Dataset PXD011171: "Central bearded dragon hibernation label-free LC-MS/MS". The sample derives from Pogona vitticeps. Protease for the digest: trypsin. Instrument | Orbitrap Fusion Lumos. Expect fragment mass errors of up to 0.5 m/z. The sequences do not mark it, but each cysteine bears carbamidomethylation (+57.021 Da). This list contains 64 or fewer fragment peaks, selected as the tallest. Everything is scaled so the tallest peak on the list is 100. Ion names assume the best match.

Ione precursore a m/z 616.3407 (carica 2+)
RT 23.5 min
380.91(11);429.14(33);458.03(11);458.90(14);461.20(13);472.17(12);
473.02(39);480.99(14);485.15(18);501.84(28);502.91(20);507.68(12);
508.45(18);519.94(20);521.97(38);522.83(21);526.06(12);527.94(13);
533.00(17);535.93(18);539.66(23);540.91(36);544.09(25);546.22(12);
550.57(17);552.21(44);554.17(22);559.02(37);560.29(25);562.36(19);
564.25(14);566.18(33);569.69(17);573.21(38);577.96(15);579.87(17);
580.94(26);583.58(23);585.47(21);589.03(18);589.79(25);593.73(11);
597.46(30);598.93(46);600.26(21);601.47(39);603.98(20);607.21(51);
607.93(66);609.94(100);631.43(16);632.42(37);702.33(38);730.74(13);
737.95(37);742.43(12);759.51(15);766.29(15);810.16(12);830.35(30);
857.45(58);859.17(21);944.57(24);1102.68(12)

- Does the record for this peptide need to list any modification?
  No reportable modification.

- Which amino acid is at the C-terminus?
  Arginine (R)

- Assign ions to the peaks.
  * 380.91 = y(7)(2+)
* 472.17 = b(5)
* 473.02 = y(9)(2+)
* 566.18 = y(11)(2+)
* 600.26 = b(6)
* 607.21 = precursor-H2O(2+)
* 632.42 = y(6)
* 742.43 = y(7)-H2O
* 857.45 = y(8)
* 944.57 = y(9)

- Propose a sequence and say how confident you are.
  1) TSVSPKGKANSR: high, 99%